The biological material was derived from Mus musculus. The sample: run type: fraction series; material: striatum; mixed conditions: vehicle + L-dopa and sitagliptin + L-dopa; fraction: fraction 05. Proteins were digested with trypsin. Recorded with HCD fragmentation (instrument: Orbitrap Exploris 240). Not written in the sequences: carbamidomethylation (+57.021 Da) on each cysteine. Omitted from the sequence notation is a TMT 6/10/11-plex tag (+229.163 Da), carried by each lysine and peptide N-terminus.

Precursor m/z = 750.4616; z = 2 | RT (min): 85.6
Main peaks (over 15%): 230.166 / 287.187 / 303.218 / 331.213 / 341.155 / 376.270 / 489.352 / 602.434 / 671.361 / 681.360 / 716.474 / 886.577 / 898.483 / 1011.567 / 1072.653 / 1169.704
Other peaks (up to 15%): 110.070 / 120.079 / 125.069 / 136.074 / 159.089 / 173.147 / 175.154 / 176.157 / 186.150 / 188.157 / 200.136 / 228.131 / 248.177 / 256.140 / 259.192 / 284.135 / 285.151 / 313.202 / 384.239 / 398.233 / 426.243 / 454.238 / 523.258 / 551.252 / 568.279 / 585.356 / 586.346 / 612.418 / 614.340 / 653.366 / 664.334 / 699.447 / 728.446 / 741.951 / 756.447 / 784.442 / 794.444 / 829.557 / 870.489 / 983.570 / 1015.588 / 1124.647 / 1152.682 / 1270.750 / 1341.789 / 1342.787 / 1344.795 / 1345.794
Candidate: TPWGINIIK
Conf.: 99%
Modified residues: only the fixed ones
Mass error: -12.7 ppm
Cleavages seen: 8 of 8
Protein match: Rho GTPase-activating protein 23 (Arhgap23, Q69ZH9)
Stretches of unproven order: none
Matched peaks:
W immonium: 159.089
int IN-CO: 200.136
int IN: 228.131
intact tag: 230.166
int PW-CO: 256.140
int PW: 284.135
int GIN: 285.151
a1: 303.218
b1: 331.213
int PWG: 341.155
y1: 376.270
int GINI: 398.233
int PWGI: 454.238
y2: 489.352
int PWGIN: 568.279
y8++: 585.356
a3: 586.346
y3: 602.434
b3: 614.340
b4: 671.361
int PWGINI: 681.360
y4-NH3: 699.447
y4: 716.474
parent-NH3++: 741.951
a5: 756.447
b5: 784.442
y5: 829.557
a6: 870.489
y6: 886.577
b6: 898.483
a7: 983.570
b7: 1011.567
y7: 1072.653
b8: 1124.647
y8-NH3: 1152.682
y8: 1169.704